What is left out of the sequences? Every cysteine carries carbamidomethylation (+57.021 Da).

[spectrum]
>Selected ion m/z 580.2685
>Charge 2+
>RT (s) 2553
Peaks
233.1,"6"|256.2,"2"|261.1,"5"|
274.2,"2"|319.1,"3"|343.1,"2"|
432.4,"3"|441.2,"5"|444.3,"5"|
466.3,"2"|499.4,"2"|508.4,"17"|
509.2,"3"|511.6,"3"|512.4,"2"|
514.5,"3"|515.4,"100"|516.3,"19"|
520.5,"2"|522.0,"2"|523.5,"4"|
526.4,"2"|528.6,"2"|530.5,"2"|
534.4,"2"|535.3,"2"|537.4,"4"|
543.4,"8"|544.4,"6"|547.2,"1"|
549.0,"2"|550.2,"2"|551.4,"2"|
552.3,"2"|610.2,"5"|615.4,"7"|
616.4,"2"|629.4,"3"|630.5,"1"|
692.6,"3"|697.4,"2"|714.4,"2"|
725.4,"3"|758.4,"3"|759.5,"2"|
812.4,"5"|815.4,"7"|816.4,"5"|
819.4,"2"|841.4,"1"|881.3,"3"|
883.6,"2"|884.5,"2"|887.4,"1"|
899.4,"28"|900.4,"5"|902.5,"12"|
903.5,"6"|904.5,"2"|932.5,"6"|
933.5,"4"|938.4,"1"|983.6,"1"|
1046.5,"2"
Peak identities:
319.1  y3 +N[Deamidated]GK
610.2  y5 +YQ
725.4  y6 +D
812.4  y7 +S
899.4  y8 +S
261.1  b2 +LF
881.3  y8-H2O
233.1  a2
900.4  y8 iso1
Hits:
1. LFSSDYQN[Deamidated]GK (prob. 0.95)
Modified residues: deamidation on N8 | Formula: C51H74N12O19 | Calculated monoisotopic mass: 1158.5193 Da | Matched intensity: 18% | Cleavages seen: 5 of 9 | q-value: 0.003 | Organism: Mesomycoplasma hyopneumoniae | Observed mass: 1158.522 Da | Order taken from the database: L1-F2, Y6-Q7, N8-K10

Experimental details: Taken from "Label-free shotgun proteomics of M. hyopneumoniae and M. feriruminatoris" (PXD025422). The study's record names Mesomycoplasma hyopneumoniae 232 and Mycoplasma feriruminatoris. The sample: strain: 232; material: cells; medium: Hayflick medium without glucose with 0.5% sodium pyruvate; time: 48 h growth. Digestion: trypsin. The fragmentation method was CID, and the measurements were made on LTQ Orbitrap Velos. The fragment scans are low resolution (about ±0.5 m/z).